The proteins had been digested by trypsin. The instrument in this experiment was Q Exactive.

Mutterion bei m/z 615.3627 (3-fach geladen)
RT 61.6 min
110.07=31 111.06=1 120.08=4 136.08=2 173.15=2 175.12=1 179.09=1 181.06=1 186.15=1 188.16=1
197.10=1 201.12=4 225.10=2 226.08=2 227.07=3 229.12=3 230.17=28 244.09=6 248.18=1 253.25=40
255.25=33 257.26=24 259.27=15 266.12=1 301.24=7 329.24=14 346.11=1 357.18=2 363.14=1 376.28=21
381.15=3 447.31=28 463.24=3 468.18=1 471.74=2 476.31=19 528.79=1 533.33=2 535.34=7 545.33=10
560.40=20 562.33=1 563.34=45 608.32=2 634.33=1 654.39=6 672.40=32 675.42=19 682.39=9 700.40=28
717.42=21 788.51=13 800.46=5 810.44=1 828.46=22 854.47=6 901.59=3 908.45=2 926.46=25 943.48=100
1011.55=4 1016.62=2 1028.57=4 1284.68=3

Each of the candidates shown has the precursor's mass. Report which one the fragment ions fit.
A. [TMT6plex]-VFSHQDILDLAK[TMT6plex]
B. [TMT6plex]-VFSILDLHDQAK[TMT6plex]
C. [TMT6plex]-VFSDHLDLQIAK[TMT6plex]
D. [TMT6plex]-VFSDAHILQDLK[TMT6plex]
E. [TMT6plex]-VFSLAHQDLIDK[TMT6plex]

Chosen: A ([TMT6plex]-VFSHQDILDLAK[TMT6plex]). How many b and y ions does each candidate match? 15 for A, 5 for B, 7 for C, 4 for D and 4 for E.

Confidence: confident, 99%
Labelled peaks: 376.28 -> y1, 447.31 -> y2, 560.40 -> y3, 675.42 -> y4, 788.51 -> y5, 901.59 -> y6, 1016.62 -> y7, 329.24 -> b1, 476.31 -> b2, 563.34 -> b3, 700.40 -> b4, 828.46 -> b5, 943.48 -> b6, 528.79 -> b7^2+, 1284.68 -> b9, 545.33 -> b3-18, 682.39 -> b4-18, 810.44 -> b5-18, 926.46 -> b6-17, 463.24 -> b6-18^2+, 634.33 -> b9-17^2+, 301.24 -> a1, 535.34 -> a3, 672.40 -> a4, 800.46 -> a5, 197.10 -> int. SH-28, 201.12 -> int. DI-28, 225.10 -> int. SH, 229.12 -> int. DI, 244.09 -> int. QD, 266.12 -> int. HQ, 357.18 -> int. QDI, 381.15 -> int. HQD, 468.18 -> int. SHQD, 110.07 -> Imm-H, 120.08 -> Imm-F, 230.17 -> tag ion